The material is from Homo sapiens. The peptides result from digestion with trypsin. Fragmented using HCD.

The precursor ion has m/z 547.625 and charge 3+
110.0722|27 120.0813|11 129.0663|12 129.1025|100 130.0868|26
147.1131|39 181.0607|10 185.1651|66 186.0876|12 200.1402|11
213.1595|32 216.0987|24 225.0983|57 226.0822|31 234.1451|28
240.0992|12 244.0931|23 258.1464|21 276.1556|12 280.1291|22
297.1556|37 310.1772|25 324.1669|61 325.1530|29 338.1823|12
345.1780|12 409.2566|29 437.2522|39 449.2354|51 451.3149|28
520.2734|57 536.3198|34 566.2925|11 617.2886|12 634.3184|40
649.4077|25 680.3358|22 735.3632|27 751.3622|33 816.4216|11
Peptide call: VLSHVIEQTNASQSK (confidence 0.99)
Mods: none; Chemical formula: C69H117N21O25; Calculated mass: 1639.8529 Da; Matched intensity: 69%; Backbone bonds with an ion: 10 of 14; Protein match: DnaJ homolog subfamily C member 28 (DNAJC28, Q9NX36); Residues: 102-116; Protein's organism: Homo sapiens; Precursor neutral mass: 1639.853 Da
Peak labels: y1-H2O (129.1025); a2 (185.1651); SHV internal (324.1669); y5 (520.2734); SH internal (225.0983); y4 (449.2354); y6 (634.3184); y1 (147.1131); b4 (437.2522); b5 (536.3198); b2 (213.1595); a4 (409.2566); y2 (234.1451); y7 (735.3632); immonium H (110.0722); y1-NH3 (130.0868); b6 (649.4077); TN internal (216.0987); LSH internal (338.1823); NA internal (186.0876); y6-NH3 (617.2886); y3-NH3 (345.1780)